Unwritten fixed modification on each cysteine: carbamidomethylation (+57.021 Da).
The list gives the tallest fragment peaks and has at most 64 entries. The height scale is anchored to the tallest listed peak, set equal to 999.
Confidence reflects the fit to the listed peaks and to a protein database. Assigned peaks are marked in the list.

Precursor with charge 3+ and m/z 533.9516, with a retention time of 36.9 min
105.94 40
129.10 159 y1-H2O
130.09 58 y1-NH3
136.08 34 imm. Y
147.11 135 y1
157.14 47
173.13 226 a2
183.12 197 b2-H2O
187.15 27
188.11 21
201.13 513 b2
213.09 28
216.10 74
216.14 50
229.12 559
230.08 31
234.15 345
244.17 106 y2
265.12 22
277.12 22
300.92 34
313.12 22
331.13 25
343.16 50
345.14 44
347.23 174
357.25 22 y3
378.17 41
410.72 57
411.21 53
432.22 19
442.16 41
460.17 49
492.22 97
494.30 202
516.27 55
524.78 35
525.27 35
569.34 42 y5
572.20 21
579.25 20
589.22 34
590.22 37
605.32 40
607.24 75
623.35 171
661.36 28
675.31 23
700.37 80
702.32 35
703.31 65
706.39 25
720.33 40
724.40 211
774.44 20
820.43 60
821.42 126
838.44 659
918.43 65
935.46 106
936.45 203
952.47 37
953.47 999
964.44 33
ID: SIYKEHAAMPDLPK (0.90)
Chemical formula: C72H114N18O21S; Calculated mass: 1598.8127 Da; Backbone bonds with an ion: 5 of 13; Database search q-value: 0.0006; Measured neutral mass: 1598.833 Da
Further peaks fit a co-eluting peptide: IDNTEFISK [z=2] - b2 229.12, y2 234.15, b3 343.16, y3 347.23, y4 494.30, y5 623.35, b6 720.33, y6 724.40, y7 838.44, y8 953.47

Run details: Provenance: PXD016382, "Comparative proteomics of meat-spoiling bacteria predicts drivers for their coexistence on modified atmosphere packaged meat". The sample: material: bacterial cells; medium: meat simulation medium; time: exponential growth phase. The proteins underwent trypsin digestion. Spectra were acquired by HCD fragmentation; the instrument was Q Exactive HF-X.